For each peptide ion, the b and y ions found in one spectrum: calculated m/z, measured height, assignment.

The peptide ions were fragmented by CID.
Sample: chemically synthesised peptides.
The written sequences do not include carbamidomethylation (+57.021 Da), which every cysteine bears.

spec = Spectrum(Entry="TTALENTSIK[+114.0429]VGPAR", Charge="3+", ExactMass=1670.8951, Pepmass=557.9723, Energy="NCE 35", m_z=[175.119, 200.619, 203.103, 274.140, 343.209, 371.222, 387.224, 400.230, 427.764, 471.280, 499.299, 516.266, 521.804, 578.825, 587.309, 630.309, 636.843, 643.347, 665.354, 699.889, 731.357, 735.407, 741.437, 749.399, 785.931, 818.389, 854.521, 931.473, 941.553], I=[5, 1, 11, 4, 23, 32, 5, 62, 16, 11, 35, 8, 11, 13, 7, 4, 21, 26, 9, 26, 7, 100, 10, 1, 5, 2, 2, 5, 1], ion=["y1", "y4^2", "b2", "b3", "y3", "y6^2", "b4", "y4", "y7^2", "y8^2", "y5", "b5", "y9^2", "y10^2", "b10^2", "b6", "b11^2", "y11^2", "b12^2", "y12^2", "b7", "y13^2", "y6", "b14^2", "y14^2", "b8", "y7", "b9", "y8"])

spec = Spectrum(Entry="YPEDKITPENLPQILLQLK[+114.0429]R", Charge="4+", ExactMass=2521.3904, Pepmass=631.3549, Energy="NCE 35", m_z=[261.123, 265.674, 295.527, 329.703, 375.908, 386.245, 390.166, 408.259, 417.257, 424.213, 442.787, 472.740, 483.968, 499.329, 505.193, 526.982, 530.341, 537.261, 559.333, 593.016, 594.283, 611.885, 650.825, 658.399, 668.427, 699.351, 711.751, 725.449, 746.372, 754.765, 763.380, 771.484, 783.434, 787.116, 819.922, 838.496, 847.420, 876.464, 884.568, 933.006, 997.036, 997.652, 1053.578, 1073.515, 1300.642], I=[3, 2, 2, 4, 7, 14, 2, 1, 41, 2, 7, 5, 2, 6, 2, 1, 54, 6, 8, 4, 5, 19, 17, 76, 1, 3, 5, 4, 4, 24, 100, 57, 5, 17, 54, 15, 9, 28, 11, 8, 10, 13, 1, 1, 2], ion=["b2", "y3^2", "y6^3", "y4^2", "y8^3", "y5^2", "b3", "y9^3", "y2", "b7^2", "y6^2", "b8^2", "y11^3", "y7^2", "b4", "y12^3", "y3", "b9^2", "y13^3", "y14^3", "b10^2", "y9^2", "b11^2", "y4", "y10^2", "b12^2", "y17^3", "y11^2", "b6", "y18^3", "b13^2", "y5", "b19^3", "y19^3", "b14^2", "y13^2", "b7", "b15^2", "y6", "b16^2", "b17^2", "y7", "b18^2", "b9", "b11"])

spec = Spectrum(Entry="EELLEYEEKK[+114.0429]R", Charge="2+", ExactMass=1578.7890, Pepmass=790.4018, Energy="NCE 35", m_z=[259.092, 372.177, 402.222, 417.257, 483.754, 485.261, 545.352, 548.275, 604.817, 614.303, 661.359, 674.394, 703.346, 725.880, 777.367, 803.437, 906.409, 966.500, 1035.452, 1095.543, 1163.547, 1208.627, 1321.711, 1405.685], I=[7, 17, 2, 18, 11, 5, 41, 13, 43, 8, 85, 40, 3, 33, 4, 34, 7, 100, 6, 65, 2, 19, 3, 9], ion=["b2", "b3", "y5^2", "y2", "y6^2", "b4", "y3", "y7^2", "y8^2", "b5", "y9^2", "y4", "b10^2", "y10^2", "b6", "y5", "b7", "y6", "b8", "y7", "b9", "y8", "y9", "b10"])

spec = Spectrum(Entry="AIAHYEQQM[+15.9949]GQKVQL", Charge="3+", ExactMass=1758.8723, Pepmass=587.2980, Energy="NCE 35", m_z=[260.160, 359.229, 407.198, 410.223, 471.227, 474.253, 487.324, 538.282, 544.745, 556.288, 573.256, 615.382, 637.285, 672.404, 684.335, 685.330, 701.333, 750.867, 752.864, 788.383, 813.389, 814.896, 819.439, 941.448, 947.498], I=[4, 1, 2, 2, 9, 4, 4, 11, 13, 4, 4, 1, 8, 9, 1, 2, 11, 59, 1, 3, 4, 100, 5, 2, 3], ion=["y2", "y3", "b7^2", "y7^2", "b8^2", "y8^2", "y4", "y9^2", "b9^2", "b5", "b10^2", "y5", "b11^2", "y6", "y11^2", "b6", "b12^2", "b13^2", "y12^2", "y13^2", "b7", "b14^2", "y7", "b8", "y8"])

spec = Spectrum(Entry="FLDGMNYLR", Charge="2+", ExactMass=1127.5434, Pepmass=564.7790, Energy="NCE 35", m_z=[175.119, 261.160, 288.203, 376.187, 377.189, 433.208, 434.703, 451.266, 491.245, 678.292, 696.350, 753.371, 841.355, 868.398, 954.439, 981.482], I=[3, 23, 5, 13, 2, 3, 3, 10, 4, 2, 6, 23, 1, 100, 2, 3], ion=["y1", "b2", "y2", "b3", "y6^2", "b4", "y7^2", "y3", "y8^2", "b6", "y5", "y6", "b7", "y7", "b8", "y8"])

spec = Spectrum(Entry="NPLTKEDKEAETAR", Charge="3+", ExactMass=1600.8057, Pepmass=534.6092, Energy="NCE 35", m_z=[175.119, 212.103, 238.627, 246.156, 347.204, 399.703, 402.714, 460.228, 463.751, 476.246, 524.749, 528.272, 547.283, 554.330, 563.791, 588.796, 628.312, 639.320, 676.326, 678.836, 683.372, 714.354, 744.389, 798.399, 804.421, 919.448, 926.494, 1048.491], I=[4, 2, 1, 2, 18, 2, 21, 38, 14, 28, 10, 100, 37, 6, 13, 2, 13, 4, 30, 8, 13, 6, 9, 13, 2, 1, 3, 1], ion=["y1", "b2", "y4^2", "y2", "y3", "b7^2", "y7^2", "y8^2", "b8^2", "y4", "y9^2", "b9^2", "y5", "b5", "b10^2", "y10^2", "b11^2", "y11^2", "y6", "b12^2", "b6", "b13^2", "y13^2", "b7", "y7", "y8", "b8", "y9"])

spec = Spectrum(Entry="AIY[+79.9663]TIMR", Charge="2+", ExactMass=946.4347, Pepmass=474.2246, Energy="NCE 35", m_z=[175.119, 185.128, 260.649, 306.159, 382.164, 419.243, 428.158, 438.706, 520.291, 529.206, 642.290, 763.321, 773.330], I=[5, 15, 2, 8, 10, 5, 14, 20, 12, 3, 3, 100, 2], ion=["y1", "b2", "y4^2", "y2", "y5^2", "y3", "b3", "y6^2", "y4", "b4", "b5", "y5", "b6"])

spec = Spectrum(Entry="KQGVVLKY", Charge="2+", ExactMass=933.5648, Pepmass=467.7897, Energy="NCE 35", m_z=[182.081, 256.663, 257.161, 310.176, 311.202, 339.713, 377.253, 413.251, 423.260, 512.319, 522.329, 621.397, 625.403, 678.419, 753.498, 806.477], I=[22, 2, 5, 21, 4, 3, 8, 7, 12, 20, 8, 1, 100, 19, 38, 30], ion=["y1", "b5^2", "b2", "y2", "y5^2", "y6^2", "b7^2", "b4", "y3", "b5", "y4", "y5", "b6", "y6", "b7", "y7"])

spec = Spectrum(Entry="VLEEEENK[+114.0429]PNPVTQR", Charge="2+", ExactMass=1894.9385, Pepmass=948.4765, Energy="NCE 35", m_z=[303.178, 404.225, 471.245, 503.294, 527.294, 600.346, 648.836, 713.358, 714.389, 729.330, 777.879, 811.442, 842.400, 843.373, 861.421, 898.942, 1053.580, 1085.511, 1167.623, 1182.564, 1296.666, 1425.708, 1492.728, 1593.776, 1721.834], I=[1, 20, 2, 2, 1, 32, 3, 4, 6, 2, 2, 100, 6, 5, 3, 2, 13, 41, 8, 1, 18, 4, 14, 2, 4], ion=["y2", "y3", "b4", "y4", "y8^2", "y5", "y10^2", "y11^2", "y6", "b6", "y12^2", "y7", "y13^2", "b7", "b14^2", "y14^2", "y8", "b8", "y9", "b9", "y10", "y11", "b12", "b13", "b14"])

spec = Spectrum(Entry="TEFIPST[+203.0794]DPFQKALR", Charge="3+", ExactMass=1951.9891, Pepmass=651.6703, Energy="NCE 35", m_z=[231.098, 378.166, 430.261, 491.250, 639.838, 683.354, 731.880, 788.422, 859.515, 861.957, 926.478], I=[10, 22, 4, 17, 2, 2, 76, 22, 1, 100, 1], ion=["b2", "b3", "y7^2", "b4", "y9^2", "y10^2", "y11^2", "y12^2", "y7", "y13^2", "y14^2"])

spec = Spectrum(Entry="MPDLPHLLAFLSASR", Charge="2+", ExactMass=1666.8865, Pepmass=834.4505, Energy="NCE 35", m_z=[333.188, 344.127, 420.220, 457.212, 459.249, 533.304, 554.264, 557.822, 606.348, 624.844, 662.890, 668.360, 680.373, 691.323, 703.879, 720.404, 747.395, 751.410, 768.930, 804.407, 864.494, 917.491, 977.578, 988.528, 1114.637, 1135.597, 1211.690, 1248.681, 1324.774, 1335.713, 1406.750, 1439.801], I=[3, 11, 6, 11, 1, 6, 4, 15, 21, 2, 26, 2, 17, 6, 3, 35, 3, 26, 24, 16, 38, 12, 21, 6, 15, 6, 100, 7, 7, 1, 2, 4], ion=["y3", "b3", "y4", "b4", "b8^2", "y5", "b5", "y10^2", "y11^2", "b11^2", "y12^2", "b12^2", "y6", "b6", "b13^2", "y13^2", "b14^2", "y7", "y14^2", "b7", "y8", "b8", "y9", "b9", "y10", "b10", "y11", "b11", "y12", "b12", "b13", "y13"])